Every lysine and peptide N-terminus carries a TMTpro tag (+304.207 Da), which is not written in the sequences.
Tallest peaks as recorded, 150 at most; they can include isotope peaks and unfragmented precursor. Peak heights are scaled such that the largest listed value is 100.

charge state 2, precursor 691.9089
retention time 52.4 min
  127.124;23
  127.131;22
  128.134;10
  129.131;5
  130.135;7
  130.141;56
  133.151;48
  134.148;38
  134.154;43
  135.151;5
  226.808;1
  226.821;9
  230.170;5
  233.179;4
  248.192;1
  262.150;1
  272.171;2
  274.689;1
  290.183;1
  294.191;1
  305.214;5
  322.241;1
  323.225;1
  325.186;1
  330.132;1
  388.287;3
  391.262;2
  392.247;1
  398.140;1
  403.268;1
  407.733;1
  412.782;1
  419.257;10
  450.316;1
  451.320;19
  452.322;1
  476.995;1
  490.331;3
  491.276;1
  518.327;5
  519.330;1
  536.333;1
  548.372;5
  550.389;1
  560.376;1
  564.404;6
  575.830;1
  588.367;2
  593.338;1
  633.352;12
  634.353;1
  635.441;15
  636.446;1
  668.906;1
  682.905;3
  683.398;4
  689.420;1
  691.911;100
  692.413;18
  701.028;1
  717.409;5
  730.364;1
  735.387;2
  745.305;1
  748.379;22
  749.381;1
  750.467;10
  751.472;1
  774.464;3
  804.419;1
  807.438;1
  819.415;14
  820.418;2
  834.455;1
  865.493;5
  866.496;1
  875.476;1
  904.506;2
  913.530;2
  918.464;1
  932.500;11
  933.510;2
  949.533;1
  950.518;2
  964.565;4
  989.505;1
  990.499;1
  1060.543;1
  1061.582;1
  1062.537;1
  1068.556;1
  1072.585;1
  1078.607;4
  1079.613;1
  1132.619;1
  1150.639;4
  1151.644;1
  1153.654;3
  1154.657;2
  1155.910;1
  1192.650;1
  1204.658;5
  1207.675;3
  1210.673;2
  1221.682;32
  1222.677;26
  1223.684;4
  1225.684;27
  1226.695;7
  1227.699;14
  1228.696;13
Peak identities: 127.124: reporter | 127.131: reporter | 128.134: reporter | 129.131: reporter | 130.135: reporter | 130.141: reporter | 133.151: reporter | 134.148: reporter | 134.154: reporter | 135.151: reporter | 305.214: cleaved tag | 330.132: internal-VDD | 391.262: a1 | 419.257: b1 | 451.320: y1 | 452.322: y1 isotope | 490.331: a2 | 518.327: b2 | 519.330: b2 isotope | 564.404: y2 | 633.352: b3 | 634.353: b3 isotope | 635.441: y3 | 636.446: y3 isotope | 682.905: parent-H2O++ | 683.398: parent-NH3++ | 691.911: parent++ | 692.413: parent++ isotope | 730.364: b4-H2O | 748.379: b4 | 749.381: b4 isotope | 750.467: y4 | 751.472: y4 isotope | 819.415: b5 | 820.418: b5 isotope | 865.493: y5 | 866.496: y5 isotope | 904.506: a6 | 932.500: b6 | 933.510: b6 isotope | 964.565: y6
Candidate peptides:
- NVDDALK, probability 0.99
Mods: only the fixed ones
Theoretical neutral mass: 1381.8062 Da
Mass error: -2.2 ppm
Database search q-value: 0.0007
Stretches of unproven order: none

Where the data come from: The digest was prepared with trypsin. Recorded on Orbitrap Fusion Lumos.